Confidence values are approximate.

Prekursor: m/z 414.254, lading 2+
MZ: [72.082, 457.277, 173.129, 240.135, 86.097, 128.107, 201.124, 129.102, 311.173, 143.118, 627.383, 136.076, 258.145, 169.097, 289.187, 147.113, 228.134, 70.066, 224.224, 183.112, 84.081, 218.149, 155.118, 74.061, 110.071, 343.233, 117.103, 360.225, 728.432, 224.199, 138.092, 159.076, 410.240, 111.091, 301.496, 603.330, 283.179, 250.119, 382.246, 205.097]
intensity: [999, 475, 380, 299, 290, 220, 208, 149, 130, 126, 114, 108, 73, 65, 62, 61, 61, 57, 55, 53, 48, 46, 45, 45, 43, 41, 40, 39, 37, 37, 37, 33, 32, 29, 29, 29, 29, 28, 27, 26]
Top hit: VTGIPAAAK
Certainty: very strong
Mods: none | Chemical formula: C37H66N10O11 | Monoisotopic mass: 826.4913 Da | Explained intensity: 78% | Bonds covered: 8 of 8 | Observed mass: 826.493 Da | Order taken from the database: none
Peak assignments: 147.113 y1, 218.149 y2, 289.187 y3, 360.225 y4, 457.277 y5, 627.383 y7, 728.432 y8, 201.124 b2, 258.145 b3, 129.102 y1-H2O, 183.112 b2-H2O, 240.135 b3-H2O, 173.129 a2, 159.076 int. TG, 169.097 int. PA, 311.173 int. PAAA, 70.066 imm(P), 72.082 imm(V), 74.061 imm(T), 84.081 imm(K-NH3), 86.097 imm(L/I)

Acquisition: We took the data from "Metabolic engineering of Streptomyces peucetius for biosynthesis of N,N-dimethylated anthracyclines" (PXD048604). The sample analysed here came from Streptomyces peucetius subsp. caesius. Digestion protease: trypsin. MS2 spectra: HCD, acquired on Q Exactive HF.